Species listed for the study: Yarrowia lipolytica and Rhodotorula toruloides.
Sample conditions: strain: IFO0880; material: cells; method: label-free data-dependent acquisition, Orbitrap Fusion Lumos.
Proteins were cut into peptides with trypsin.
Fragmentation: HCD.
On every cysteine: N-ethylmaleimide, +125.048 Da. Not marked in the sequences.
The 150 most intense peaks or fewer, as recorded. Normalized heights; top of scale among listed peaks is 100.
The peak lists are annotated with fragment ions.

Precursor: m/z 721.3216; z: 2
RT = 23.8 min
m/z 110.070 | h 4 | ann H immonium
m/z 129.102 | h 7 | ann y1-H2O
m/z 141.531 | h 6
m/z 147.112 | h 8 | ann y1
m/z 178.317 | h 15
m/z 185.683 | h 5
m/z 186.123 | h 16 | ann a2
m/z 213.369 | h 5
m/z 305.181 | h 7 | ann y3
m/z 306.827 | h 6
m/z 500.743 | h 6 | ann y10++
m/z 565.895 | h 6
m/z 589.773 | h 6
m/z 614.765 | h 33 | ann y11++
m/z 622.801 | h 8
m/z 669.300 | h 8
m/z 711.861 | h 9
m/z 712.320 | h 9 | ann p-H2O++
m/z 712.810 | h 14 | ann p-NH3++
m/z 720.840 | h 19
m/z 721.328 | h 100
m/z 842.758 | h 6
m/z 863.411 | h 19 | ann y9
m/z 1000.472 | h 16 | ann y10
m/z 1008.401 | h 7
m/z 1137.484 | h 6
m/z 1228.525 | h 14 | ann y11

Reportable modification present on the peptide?
Nope.

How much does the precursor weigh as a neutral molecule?
1440.629 Da. Working: subtract the proton mass 1.00728 from the m/z, then multiply by 2.

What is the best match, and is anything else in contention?
NVCHGSDAVESAK (confidence 0.99)

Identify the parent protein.
Nucleoside diphosphate kinase (RHTO0S_15e00298g, A0A061BCH9, Rhodotorula toruloides), residues 112 to 124; the same sequence is also encoded elsewhere (other genes: 2).

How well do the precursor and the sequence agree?
The calculated m/z equals 721.3224; accordingly, the error equals -1.2 ppm.

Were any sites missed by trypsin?
It has none.

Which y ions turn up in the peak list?
y1, y3, y9, y10 and y11.